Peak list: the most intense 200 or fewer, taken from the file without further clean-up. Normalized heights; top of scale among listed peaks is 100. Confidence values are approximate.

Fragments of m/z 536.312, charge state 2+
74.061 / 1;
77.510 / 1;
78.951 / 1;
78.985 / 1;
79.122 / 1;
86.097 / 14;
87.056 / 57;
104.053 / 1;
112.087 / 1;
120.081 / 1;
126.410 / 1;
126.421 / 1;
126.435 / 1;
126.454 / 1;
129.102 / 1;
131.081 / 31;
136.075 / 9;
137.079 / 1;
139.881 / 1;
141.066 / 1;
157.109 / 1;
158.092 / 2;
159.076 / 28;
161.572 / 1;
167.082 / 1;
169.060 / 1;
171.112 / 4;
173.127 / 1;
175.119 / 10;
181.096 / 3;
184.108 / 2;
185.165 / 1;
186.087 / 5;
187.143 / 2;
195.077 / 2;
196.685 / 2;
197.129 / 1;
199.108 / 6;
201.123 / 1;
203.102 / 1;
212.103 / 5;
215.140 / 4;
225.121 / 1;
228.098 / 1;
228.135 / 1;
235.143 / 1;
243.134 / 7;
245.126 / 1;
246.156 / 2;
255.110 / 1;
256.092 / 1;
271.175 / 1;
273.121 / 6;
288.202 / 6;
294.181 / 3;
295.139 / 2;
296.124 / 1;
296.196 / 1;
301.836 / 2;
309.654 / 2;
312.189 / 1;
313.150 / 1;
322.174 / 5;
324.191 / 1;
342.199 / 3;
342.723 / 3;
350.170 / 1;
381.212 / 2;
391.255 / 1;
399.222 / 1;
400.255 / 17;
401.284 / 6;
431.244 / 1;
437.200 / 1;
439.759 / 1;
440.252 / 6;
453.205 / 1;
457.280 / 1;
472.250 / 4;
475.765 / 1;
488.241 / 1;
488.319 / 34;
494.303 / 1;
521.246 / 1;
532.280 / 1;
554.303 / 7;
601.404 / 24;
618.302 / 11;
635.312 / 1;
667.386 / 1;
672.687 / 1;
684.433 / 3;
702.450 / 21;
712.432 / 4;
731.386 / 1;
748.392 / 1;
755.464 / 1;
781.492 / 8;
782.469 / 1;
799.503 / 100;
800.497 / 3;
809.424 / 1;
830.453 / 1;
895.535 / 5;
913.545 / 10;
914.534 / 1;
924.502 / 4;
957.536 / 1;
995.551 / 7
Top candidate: SANPTISLLR [very strong]
Modified residues: none | Matched intensity: 79% | Bond coverage: 8 of 9 | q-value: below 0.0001
Peak annotations: y1 175.12; y2 288.20; y3 401.28; y4 488.32; y5 601.40; y6 702.45; y7 799.50; y7(2+) 400.26; y8 913.55; y8(2+) 457.28; b2 159.08; b3 273.12; y1-18 157.11; y1-17 158.09; y2-17 271.18; y6-18 684.43; y6-18(2+) 342.72; y7-18 781.49; y7-17 782.47; y8-18 895.54; b2-18 141.07; b3-18 255.11; b3-17 256.09; b5-18 453.21; a2 131.08; a3 245.13; internal PT-28 171.11; internal IS-28 173.13; internal PT-18 181.10; internal NP-28 184.11; internal AN 186.09; internal TI-28 187.14; internal TI-18 197.13; internal PT 199.11; internal IS 201.12; internal NP 212.10; internal TI 215.14; internal PTI-18 294.18; internal NPT-18 295.14; internal PTI 312.19; internal NPT 313.15; internal PTIS 399.22; imm(T) 74.06; imm(L/I) 86.10; imm(N) 87.06; imm(R-17) 112.09
Looks chimeric with: ELVLPAM[Oxidation]QR, charge 2, m/z 536.79; its peaks: b2 243.13; y4 521.25; y5 618.30; y6 731.39; y7 830.45

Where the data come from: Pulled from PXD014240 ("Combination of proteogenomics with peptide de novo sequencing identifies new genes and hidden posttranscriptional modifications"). Species of origin: Sordaria macrospora. The sample: strain: R19027 (wild type); genotype: wild type; genome: PRJNA391581; material: mycelium; time: 7 days; medium: BMM liquid medium; method: trypsin digestion, pH 8. Cleaved with trypsin.